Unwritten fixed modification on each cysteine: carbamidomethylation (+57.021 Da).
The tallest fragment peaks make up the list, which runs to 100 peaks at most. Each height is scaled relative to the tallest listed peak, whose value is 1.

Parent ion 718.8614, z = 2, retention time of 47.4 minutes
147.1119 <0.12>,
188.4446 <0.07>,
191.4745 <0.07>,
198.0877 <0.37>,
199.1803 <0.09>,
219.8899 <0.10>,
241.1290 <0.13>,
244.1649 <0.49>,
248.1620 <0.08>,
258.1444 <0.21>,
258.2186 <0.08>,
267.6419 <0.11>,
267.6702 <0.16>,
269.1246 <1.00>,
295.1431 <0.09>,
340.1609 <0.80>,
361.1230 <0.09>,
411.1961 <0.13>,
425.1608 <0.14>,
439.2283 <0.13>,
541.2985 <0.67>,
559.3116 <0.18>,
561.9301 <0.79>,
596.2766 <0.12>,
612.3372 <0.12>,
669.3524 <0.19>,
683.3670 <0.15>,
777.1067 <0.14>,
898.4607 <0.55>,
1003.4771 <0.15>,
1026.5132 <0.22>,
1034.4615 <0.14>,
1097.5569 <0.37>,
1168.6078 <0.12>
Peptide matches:
1. (carb)-GPAAAQGSAAAPAEPK 99%
Modified residues: carbamylation on the N-terminus; Chemical formula: C60H97N19O22; Matched intensity: 66%; Bond coverage: 11 of 15; Organism: Homo sapiens
Fragment assignments: y1 147.1119, b2 198.0877, a3 241.1290, y2 244.1649, b3 269.1246, b4 340.1609, b5 411.1961, internal PAAAQ 439.2283, y5 541.2985, b7 596.2766, y6 612.3372, y7 683.3670, y10 898.4607, y11 1026.5132, y12 1097.5569, y13 1168.6078

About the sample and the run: Organism(s): Homo sapiens. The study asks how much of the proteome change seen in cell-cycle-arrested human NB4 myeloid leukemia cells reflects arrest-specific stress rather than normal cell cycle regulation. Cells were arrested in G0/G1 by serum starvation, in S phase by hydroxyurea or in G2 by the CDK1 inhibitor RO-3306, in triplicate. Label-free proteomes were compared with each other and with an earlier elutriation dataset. Recorded for this sample: strain: NB4; material: cells; medium: RPMI-1640; method: label-free nanoLC-MS/MS, Q Exactive, Top10 HCD. The protease used was trypsin. Note that fragmentation was by HCD.